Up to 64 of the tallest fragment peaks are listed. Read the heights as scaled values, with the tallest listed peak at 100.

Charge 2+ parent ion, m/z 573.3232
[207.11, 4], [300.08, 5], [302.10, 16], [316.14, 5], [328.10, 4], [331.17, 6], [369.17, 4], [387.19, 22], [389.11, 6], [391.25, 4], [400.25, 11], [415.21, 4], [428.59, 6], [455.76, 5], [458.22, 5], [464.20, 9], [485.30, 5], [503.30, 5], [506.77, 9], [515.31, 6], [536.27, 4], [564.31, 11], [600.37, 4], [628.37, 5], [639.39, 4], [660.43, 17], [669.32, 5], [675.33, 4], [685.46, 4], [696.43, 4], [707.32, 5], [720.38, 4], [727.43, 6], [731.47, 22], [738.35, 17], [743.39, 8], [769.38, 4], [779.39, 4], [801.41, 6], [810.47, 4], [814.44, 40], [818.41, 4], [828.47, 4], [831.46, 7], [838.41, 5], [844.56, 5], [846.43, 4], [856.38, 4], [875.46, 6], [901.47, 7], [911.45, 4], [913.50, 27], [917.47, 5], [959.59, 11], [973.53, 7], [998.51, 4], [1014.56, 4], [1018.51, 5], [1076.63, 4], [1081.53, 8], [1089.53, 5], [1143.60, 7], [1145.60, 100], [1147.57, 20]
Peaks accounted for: 660.43 -> y6, 731.47 -> y7 +A, 844.56 -> y8 +L, 959.59 -> y9 +D, 302.10 -> b3 +ADD, 814.44 -> b8, 913.50 -> b9 +V, 1014.56 -> b10 +T, 564.31 -> p-H2O^2
Top candidate: ADDLASKIVTL
How sure: secure
Calculated monoisotopic mass: 1144.6340 Da | Explained intensity: 26% | Measured neutral mass: 1144.632 Da | Order taken from the database: A1-D2, S6-I8

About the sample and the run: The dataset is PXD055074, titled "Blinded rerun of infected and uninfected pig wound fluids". The material is from Sus scrofa domesticus. Enzyme: trypsin. MS instrument: timsTOF HT.